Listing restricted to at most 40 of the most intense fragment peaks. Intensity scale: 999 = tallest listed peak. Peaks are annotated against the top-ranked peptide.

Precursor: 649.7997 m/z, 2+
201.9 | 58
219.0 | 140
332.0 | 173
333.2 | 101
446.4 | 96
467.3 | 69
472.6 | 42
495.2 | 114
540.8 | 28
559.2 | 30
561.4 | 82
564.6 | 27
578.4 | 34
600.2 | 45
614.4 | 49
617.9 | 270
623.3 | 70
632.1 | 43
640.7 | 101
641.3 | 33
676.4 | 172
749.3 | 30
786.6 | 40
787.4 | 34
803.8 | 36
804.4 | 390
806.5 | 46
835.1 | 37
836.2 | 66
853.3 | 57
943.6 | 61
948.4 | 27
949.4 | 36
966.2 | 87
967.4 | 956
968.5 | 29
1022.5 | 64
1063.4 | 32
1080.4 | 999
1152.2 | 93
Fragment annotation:
ion	m/z
b2	219.0
b3	332.0
y4	446.4
a4	467.3
b4	495.2
y9(2+)	540.8
y5	561.4
y10(2+)	614.4
b5	623.3
p-18(2+)	640.7
y6	676.4
y7	804.4
b7-17	836.2
b7	853.3
b8-18	948.4
b8	966.2
y8	967.4
y8 isotope	968.5
y9-17	1063.4
y9	1080.4
b10	1152.2
First choice: AM[+15.9949]IYQDDLGEK, confident, 99%
Modified residues: oxidation on M2; Intensity explained: 78%; Bond coverage: 9 of 10; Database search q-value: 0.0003; Protein match: Elongation factor G (fusA_2, A0A1F2PEN7); Position in protein: 183-193; Organism: Acetobacterium wieringae; Order not shown by the fragments: G9-E10

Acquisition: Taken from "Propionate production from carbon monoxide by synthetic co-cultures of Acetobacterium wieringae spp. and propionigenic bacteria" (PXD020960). Species in the dataset: Acetobacterium wieringae and Anaerotignum neopropionicum DSM 3847. Sample conditions: strain: Acetobacterium wieringae strain JM + Anaerotignum neopropionicum DSM 3847; material: cell pellet; treatment: carbon monoxide with 20 mM acetate; medium: basal medium with 1 mM formate, 0.1 g/L yeast extract, 20 mM acetate, CO/N2/CO2 (50:30:20) headspace; time: day 4; extract: SDS lysate, in-gel trypsin digest; fraction: gel slice 1. Protease used: trypsin. The fragmentation method was CID, and the measurements were made on LTQ Orbitrap. Low-resolution MS/MS; allow 0.5 m/z on fragment masses.